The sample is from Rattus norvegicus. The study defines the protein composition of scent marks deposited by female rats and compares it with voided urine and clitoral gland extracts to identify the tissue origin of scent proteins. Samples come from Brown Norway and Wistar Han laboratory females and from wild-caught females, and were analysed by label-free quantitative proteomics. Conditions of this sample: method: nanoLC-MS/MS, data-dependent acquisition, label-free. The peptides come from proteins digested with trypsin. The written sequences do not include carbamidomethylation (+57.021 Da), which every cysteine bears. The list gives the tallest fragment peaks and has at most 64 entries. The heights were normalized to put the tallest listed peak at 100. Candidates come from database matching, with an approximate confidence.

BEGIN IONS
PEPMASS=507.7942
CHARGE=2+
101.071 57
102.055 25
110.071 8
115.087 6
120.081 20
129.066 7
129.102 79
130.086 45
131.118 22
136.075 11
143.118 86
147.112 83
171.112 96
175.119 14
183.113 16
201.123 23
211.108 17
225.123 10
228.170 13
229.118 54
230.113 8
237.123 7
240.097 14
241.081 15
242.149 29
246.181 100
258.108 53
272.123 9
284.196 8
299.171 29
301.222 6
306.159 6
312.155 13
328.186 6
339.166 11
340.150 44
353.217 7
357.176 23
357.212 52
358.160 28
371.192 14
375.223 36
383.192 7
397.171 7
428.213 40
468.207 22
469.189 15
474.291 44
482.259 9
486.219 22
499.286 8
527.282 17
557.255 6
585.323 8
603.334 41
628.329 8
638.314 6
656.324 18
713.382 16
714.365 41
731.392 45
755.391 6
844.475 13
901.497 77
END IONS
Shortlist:
1. IGLQEVEVK [secure]
Modified residues: none
Elemental formula: C45H79N11O15
Calculated mass: 1013.5757 Da
Precursor error: -1.8 ppm
Cleavages seen: 8 of 8
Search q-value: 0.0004
From protein: Complement C3 (C3, P01026)
Protein positions: 905-913
Protein's organism: Rattus norvegicus
Observed mass: 1013.574 Da
Stretches of unproven order: none
Peak assignments: 246.18 [y2], 171.11 [b2], 143.12 [a2], 147.11 [y1], 129.10 [y1-18], 901.50 [y8], 101.07 [immonium Q], 229.12 [internal EV], 258.11 [internal QE], 357.21 [y3-18], 130.09 [y1-17], 731.39 [y6], 340.15 [internal EVE-18], 474.29 [y4], 714.37 [y6-17], 603.33 [y5], 428.21 [internal GLQE], 375.22 [y3], 299.17 [internal GLQ], 242.15 [internal LQ], 358.16 [internal EVE], 102.06 [immonium E], 201.12 [internal EV-28], 357.18 [internal QEV], 486.22 [internal QEVE], 211.11 [internal EV-18], 713.38 [y6-18], 371.19 [internal LQE], 240.10 [internal QE-18], 844.48 [y7], 228.17 [y2-18], 339.17 [internal QEV-18], 284.20 [b3], 499.29 [precursor-17(2+)], 230.11 [internal QE-28], 585.32 [y5-18], 328.19 [internal VEV]